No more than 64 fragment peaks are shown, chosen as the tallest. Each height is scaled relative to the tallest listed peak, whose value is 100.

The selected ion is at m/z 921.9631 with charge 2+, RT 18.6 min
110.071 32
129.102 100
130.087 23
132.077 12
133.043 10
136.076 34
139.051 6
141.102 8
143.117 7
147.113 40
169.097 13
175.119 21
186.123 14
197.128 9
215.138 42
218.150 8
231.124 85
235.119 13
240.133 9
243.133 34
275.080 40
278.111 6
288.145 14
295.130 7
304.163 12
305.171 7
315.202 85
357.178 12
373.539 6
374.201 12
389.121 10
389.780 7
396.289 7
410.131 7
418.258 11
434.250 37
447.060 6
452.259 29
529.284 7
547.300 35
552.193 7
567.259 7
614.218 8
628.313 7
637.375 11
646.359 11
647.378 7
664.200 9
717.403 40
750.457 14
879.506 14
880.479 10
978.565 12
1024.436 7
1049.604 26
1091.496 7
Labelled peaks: y1 +K at 147.113, y2 +A at 218.150, y3 +P at 315.202, y4 +H at 452.259, y6 +GK at 637.375, y7 +L at 750.457, y8 +E at 879.506, y9 +V at 978.565, y10 +A at 1049.604, b2 +LE at 243.133, b3 +N at 357.178, y1-H2O at 129.102, y1-NH3 at 130.087, y4-H2O at 434.250, b5-NH3 at 614.218, a2 at 215.138, int NC(+57.02)N at 389.121, immonium H at 110.071, immonium C(cam) at 133.043, immonium Y at 136.076
Best match: LENC(+57.02)NYAVELGKHPAK
Posterior probability: 0.99
Molecular formula: C80H127N23O25S; Precursor error: +1.2 ppm; Bond coverage: 11 of 15; Organism: Homo sapiens; Order taken from the database: L1-E2, C4-Y6, G11-K12

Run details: Biological source: Homo sapiens. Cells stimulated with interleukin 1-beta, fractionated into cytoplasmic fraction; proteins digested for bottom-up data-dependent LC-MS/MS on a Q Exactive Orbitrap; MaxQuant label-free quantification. Sample details: strain: HUVEC (primary human umbilical vein endothelial cells); material: endothelial cells; treatment: interleukin 1-beta; extract: cytoplasmic fraction; method: Q Exactive, data-dependent acquisition, label-free. Proteins were digested with trypsin. Fragmentation = HCD.